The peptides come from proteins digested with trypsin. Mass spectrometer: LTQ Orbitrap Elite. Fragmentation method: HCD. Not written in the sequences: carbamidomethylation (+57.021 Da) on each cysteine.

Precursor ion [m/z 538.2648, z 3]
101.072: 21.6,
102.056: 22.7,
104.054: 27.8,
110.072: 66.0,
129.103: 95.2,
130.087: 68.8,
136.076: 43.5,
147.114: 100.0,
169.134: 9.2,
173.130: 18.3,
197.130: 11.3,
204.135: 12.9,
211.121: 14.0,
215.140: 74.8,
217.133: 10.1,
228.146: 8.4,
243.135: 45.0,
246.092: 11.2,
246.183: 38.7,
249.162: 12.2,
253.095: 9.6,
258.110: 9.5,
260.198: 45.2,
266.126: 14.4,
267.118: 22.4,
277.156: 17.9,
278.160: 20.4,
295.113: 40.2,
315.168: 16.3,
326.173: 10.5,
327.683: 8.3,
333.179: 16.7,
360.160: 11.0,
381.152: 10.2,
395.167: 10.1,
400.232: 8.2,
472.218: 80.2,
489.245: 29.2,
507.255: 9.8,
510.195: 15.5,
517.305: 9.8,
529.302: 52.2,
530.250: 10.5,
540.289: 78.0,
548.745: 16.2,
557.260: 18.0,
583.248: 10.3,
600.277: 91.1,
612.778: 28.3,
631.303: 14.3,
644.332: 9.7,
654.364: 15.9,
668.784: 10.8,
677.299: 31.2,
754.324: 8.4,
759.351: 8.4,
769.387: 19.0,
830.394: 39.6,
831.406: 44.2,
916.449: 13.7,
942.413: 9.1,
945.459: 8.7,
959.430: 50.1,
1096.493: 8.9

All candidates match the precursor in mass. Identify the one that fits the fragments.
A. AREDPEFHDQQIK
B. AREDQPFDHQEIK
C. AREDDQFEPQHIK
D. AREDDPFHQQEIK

The peptide is AREDQPFDHQEIK (B). Count the b and y ions that match: 5 for A, 16 for B, 5 for C and 9 for D.

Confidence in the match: 0.99
Assignments: 147.11 (y1), 260.20 (y2), 517.31 (y4), 654.36 (y5), 327.68 (y5++), 769.39 (y6), 916.45 (y7), 507.26 (y8++), 228.15 (b2), 472.22 (b4), 600.28 (b5), 959.43 (b8), 1096.49 (b9), 548.75 (b9++), 612.78 (b10++), 677.30 (b11++), 129.10 (y1-H2O), 130.09 (y1-NH3), 211.12 (b2-NH3), 583.25 (b5-NH3), 942.41 (b8-NH3), 668.78 (b11-NH3++), 253.10 (int. DH), 258.11 (int. QE), 266.13 (int. HQ), 360.16 (int. PFD), 381.15 (int. DHQ), 395.17 (int. HQE), 510.20 (int. DHQE), 754.32 (int. PFDHQE), 101.07 (immonium Q), 102.06 (immonium E), 110.07 (immonium H)
Another precursor seems to contribute: IEADDPVEGK (2+, m/z 536.76): 204.14 (y2), 243.14 (b2), 333.18 (y3), 529.30 (y5), 644.33 (y6), 759.35 (y7), 830.39 (y8)